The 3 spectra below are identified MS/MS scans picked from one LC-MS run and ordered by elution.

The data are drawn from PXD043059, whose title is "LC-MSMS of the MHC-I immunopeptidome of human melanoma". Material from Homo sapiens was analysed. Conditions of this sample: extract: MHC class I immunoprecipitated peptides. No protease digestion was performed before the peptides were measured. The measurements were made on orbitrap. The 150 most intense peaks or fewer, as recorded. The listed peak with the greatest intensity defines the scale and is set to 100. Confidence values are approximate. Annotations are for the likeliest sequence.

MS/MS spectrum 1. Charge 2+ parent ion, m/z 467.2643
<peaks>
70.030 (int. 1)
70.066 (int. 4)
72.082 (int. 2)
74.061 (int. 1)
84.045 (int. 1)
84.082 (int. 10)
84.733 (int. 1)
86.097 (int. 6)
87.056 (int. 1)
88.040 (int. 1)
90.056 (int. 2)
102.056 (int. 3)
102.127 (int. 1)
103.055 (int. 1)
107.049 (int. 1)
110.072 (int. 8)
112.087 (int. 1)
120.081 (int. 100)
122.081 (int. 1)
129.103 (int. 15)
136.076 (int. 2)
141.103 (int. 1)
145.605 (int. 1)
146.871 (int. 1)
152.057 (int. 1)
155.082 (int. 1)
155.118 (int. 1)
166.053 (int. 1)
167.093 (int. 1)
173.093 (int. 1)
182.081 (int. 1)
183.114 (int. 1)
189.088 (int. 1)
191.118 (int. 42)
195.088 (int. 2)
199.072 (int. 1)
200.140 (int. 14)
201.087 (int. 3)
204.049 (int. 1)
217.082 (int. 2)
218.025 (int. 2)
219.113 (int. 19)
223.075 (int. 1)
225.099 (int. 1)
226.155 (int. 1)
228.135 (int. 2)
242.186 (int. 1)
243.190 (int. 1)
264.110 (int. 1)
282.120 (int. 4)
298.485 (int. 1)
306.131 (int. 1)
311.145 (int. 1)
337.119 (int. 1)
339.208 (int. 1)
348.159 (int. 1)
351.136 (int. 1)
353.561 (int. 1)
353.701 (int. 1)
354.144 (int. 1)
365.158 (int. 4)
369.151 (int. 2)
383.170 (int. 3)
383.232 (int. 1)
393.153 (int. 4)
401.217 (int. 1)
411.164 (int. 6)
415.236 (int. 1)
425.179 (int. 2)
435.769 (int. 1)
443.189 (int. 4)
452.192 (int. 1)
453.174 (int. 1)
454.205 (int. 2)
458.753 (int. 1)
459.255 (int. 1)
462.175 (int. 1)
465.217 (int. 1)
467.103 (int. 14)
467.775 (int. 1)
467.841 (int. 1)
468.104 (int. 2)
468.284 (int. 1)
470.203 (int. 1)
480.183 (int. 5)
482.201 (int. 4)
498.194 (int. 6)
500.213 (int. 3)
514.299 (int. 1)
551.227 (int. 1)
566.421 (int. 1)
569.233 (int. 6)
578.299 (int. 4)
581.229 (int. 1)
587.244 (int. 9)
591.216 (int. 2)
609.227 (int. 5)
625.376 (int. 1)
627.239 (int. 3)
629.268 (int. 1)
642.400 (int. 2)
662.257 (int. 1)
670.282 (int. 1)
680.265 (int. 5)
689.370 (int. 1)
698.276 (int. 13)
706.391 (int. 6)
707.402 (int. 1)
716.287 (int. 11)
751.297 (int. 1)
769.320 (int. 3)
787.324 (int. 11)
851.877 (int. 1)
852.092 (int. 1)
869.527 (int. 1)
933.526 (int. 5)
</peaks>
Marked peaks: 166.053 [y1 +M(+15.99)]; 223.075 [y2 +G]; 337.119 [y3 +N]; 465.217 [y4 +K]; 578.299 [y5 +I]; 706.391 [y6 +K]; 353.701 [y6++]; 228.135 [b2 +NI]; 102.056 [y1-CH4SO]; 401.217 [y4-CH4SO]; 514.299 [y5-CH4SO]; 689.370 [y6-NH3]; 339.208 [b3-NH3]; 226.155 [b4-H2O++]; 87.056 [a1]; 200.140 [a2]; 458.753 [prec-NH3++]; 84.082 [K-NH3 immonium]; 86.097 [L/I immonium]
Rank 1: NIKIKNGM(+15.99), probability 90%
Measured neutral mass: 932.514 Da

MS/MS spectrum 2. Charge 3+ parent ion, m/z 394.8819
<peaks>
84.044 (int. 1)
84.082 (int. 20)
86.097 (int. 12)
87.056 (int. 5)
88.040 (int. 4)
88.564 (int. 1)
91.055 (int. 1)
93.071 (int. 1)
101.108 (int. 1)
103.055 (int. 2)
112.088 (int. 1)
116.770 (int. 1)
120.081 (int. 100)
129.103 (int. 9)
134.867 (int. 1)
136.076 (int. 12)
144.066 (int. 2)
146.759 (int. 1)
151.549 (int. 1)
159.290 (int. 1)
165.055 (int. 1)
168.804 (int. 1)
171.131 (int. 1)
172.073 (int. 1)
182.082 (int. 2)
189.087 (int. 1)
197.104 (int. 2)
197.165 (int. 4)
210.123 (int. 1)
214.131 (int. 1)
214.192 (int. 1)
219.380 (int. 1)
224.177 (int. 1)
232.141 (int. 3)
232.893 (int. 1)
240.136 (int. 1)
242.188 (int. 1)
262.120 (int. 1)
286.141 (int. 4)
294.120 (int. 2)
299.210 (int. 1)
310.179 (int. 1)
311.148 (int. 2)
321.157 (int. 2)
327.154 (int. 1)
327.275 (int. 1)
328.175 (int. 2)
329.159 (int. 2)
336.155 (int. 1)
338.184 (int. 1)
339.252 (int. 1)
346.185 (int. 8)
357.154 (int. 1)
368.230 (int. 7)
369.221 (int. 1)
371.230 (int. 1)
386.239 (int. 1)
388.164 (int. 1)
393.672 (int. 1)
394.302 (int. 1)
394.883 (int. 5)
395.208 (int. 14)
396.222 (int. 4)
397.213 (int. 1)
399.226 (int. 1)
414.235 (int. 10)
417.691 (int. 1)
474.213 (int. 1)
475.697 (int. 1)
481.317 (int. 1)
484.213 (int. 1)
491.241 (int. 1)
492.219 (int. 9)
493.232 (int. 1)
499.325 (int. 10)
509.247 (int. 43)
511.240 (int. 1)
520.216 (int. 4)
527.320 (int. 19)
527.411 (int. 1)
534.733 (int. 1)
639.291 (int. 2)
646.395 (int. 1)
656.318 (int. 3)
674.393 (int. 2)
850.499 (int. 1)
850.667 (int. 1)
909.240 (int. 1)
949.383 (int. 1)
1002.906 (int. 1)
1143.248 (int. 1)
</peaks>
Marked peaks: 182.082 [y1 +Y]; 338.184 [y2 +R]; 509.247 [y4 +NG]; 656.318 [y5 +F]; 242.188 [b2 +KI]; 299.210 [b3 +G]; 414.235 [b4 +D]; 527.320 [b5 +L]; 674.393 [b6 +F]; 321.157 [y2-NH3]; 491.241 [y4-H2O]; 492.219 [y4-NH3]; 639.291 [y5-NH3]; 224.177 [b2-H2O]; 397.213 [b4-NH3]; 101.108 [a1]; 214.192 [a2]; 386.239 [a4]; 499.325 [a5]; 646.395 [a6]; 394.883 [prec+++]; 172.073 [int NG]; 214.131 [int GR]; 262.120 [int FN]; 286.141 [int IGD]; 328.175 [int NGR]; 399.226 [int IGDL]; 84.082 [K-NH3 immonium]; 86.097 [L/I immonium]; 87.056 [N immonium]; 88.040 [D immonium]; 112.088 [R-NH3 immonium]; 120.081 [F immonium]; 136.076 [Y immonium]
Rank 1: KIGDLFNGRY, probability 99%
Measured neutral mass: 1181.624 Da

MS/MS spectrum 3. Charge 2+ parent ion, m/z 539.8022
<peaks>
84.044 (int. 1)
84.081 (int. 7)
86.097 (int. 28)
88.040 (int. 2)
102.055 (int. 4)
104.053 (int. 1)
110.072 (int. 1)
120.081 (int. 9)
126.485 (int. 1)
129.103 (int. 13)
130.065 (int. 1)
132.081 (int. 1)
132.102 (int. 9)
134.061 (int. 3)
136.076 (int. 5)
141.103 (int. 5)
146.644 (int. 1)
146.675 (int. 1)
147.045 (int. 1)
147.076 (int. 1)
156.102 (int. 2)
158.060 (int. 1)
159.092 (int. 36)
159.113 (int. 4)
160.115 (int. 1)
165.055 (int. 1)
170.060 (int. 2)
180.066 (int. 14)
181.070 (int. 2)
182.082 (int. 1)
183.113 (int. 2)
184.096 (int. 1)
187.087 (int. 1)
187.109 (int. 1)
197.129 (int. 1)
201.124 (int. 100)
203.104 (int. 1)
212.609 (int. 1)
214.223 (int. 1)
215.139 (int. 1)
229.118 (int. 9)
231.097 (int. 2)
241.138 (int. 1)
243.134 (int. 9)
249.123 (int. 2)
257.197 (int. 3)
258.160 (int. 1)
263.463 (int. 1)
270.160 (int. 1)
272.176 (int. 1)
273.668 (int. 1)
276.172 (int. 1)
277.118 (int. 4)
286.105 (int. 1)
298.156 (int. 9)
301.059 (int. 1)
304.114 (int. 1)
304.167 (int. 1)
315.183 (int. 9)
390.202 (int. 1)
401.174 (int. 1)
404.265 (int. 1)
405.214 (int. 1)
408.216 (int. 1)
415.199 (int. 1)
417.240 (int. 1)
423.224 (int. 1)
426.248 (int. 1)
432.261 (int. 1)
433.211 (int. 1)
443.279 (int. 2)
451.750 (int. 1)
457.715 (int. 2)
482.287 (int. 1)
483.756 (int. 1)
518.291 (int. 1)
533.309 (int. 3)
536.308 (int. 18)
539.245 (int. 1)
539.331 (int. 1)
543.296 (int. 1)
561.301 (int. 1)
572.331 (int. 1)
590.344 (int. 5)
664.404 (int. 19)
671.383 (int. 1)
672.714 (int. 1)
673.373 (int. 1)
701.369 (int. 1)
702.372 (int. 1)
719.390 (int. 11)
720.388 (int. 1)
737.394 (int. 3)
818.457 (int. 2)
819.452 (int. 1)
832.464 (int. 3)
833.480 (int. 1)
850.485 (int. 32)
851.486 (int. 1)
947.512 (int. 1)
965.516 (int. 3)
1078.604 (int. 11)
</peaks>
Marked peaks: 132.102 [y1 +L]; 408.216 [y3 +FE]; 536.308 [y4 +K]; 664.404 [y5 +K]; 850.485 [y6 +W]; 482.287 [y7++ +I]; 229.118 [b2 +DI]; 415.199 [b3 +W]; 543.296 [b4 +K]; 671.383 [b5 +K]; 818.457 [b6 +F]; 243.134 [y2-H2O]; 390.202 [y3-H2O]; 88.040 [a1]; 201.124 [a2]; 249.123 [int FE-CO]; 257.197 [int KK]; 276.172 [int KF]; 277.118 [int FE]; 315.183 [int WK]; 404.265 [int KKF]; 405.214 [int KFE]; 443.279 [int WKK]; 533.309 [int KKFE]; 590.344 [int WKKF]; 84.044 [E-H2O immonium]; 84.081 [K-NH3 immonium]; 86.097 [L/I immonium]; 102.055 [E immonium]; 120.081 [F immonium]; 159.092 [W immonium]; 851.486 [y6 13C]
Rank 1: DIWKKFEL, probability 99%
Measured neutral mass: 1077.590 Da